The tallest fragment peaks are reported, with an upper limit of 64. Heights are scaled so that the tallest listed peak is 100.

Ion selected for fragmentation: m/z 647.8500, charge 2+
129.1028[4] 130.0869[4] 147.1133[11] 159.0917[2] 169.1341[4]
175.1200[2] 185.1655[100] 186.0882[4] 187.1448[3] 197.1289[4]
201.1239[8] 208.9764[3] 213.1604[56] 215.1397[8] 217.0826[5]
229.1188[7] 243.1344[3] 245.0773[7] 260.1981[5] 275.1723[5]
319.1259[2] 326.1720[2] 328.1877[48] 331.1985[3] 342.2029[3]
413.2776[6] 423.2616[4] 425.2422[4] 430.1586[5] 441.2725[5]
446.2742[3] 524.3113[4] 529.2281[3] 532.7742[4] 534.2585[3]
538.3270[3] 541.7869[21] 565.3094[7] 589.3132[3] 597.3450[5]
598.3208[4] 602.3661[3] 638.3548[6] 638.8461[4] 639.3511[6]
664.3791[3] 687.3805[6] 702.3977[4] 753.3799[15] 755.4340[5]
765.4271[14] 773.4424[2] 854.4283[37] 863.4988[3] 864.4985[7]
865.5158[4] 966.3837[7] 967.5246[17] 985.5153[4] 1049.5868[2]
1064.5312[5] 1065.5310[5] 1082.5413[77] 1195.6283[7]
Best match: VLN(+0.98)LTDNTYLK [near certain]
PTMs: deamidation on N3; Monoisotopic mass: 1293.6816 Da; Observed mass: 1293.685 Da
Labelled peaks: 129.1028 y_1-H2O, 130.0869 y_1-NH3, 147.1133 y_1, 185.1655 a_2, 187.1448 int. LT-CO, 197.1289 int. LT-H2O, 201.1239 int. LN(+0.98)-CO, 213.1604 b_2, 215.1397 int. LT, 217.0826 int. TD, 229.1188 int. LN(+0.98), 260.1981 y_2, 328.1877 b_3, 342.2029 int. LN(+0.98)L, 413.2776 a_4, 423.2616 y_3, 441.2725 b_4, 524.3113 y_4, 532.7742 y_9-H2O^2+, 589.3132 y_10-H2O^2+, 598.3208 y_10^2+, 638.3548 y_5, 638.8461 p-H2O^2+, 753.3799 y_6, 854.4283 y_7, 1064.5312 y_9-H2O, 1065.5310 y_9-H2O 13C, 1082.5413 y_9, 1195.6283 y_10

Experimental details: Organism(s): Homo sapiens. The enzyme used for digestion was trypsin. Fragmented using HCD.